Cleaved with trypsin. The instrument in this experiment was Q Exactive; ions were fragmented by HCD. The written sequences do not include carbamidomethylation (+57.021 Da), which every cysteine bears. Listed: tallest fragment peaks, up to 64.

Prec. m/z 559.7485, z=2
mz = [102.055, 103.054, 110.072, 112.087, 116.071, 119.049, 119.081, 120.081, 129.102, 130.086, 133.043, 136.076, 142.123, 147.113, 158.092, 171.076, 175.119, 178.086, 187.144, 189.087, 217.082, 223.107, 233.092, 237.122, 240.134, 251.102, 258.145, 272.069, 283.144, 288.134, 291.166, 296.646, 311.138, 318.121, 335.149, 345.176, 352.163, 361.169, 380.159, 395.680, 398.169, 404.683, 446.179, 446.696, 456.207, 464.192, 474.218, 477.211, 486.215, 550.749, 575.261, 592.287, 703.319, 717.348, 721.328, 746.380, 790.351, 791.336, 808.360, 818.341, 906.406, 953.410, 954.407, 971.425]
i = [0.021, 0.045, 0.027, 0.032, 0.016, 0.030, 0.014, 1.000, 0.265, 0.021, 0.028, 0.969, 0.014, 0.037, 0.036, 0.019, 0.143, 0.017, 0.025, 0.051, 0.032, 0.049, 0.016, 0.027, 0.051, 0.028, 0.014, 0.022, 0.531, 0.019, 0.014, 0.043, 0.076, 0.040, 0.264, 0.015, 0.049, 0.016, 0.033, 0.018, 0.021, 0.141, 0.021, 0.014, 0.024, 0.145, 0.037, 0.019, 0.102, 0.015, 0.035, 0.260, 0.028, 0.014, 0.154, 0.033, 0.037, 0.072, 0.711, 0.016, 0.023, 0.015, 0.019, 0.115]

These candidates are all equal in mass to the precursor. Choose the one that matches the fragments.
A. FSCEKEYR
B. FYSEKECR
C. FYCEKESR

B: FYSEKECR. A count of matched b and y ions gives 3 for A, 13 for B and 6 for C.

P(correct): 99%
Marked peaks:
175.119  y1 +R
335.149  y2 +C
464.192  y3 +E
592.287  y4 +K
296.646  y4^2
721.328  y5 +E
361.169  y5^2
808.360  y6 +S
404.683  y6^2
971.425  y7 +Y
486.215  y7^2
311.138  b2 +FY
398.169  b3 +S
158.092  y1-NH3
318.121  y2-NH3
446.179  y3-H2O
575.261  y4-NH3
288.134  y4-NH3^2
703.319  y5-H2O
352.163  y5-H2O^2
790.351  y6-H2O
791.336  y6-NH3
395.680  y6-H2O^2
953.410  y7-H2O
477.211  y7-H2O^2
380.159  b3-H2O
283.144  a2
550.749  precursor-H2O^2
189.087  int SE-CO
217.082  int SE
223.107  int YS-CO
233.092  int YS-H2O
240.134  int EK-H2O
251.102  int YS
258.145  int EK
345.176  int SEK
474.218  int SEKE
102.055  immonium E
112.087  immonium R-NH3
120.081  immonium F
133.043  immonium C(cam)
136.076  immonium Y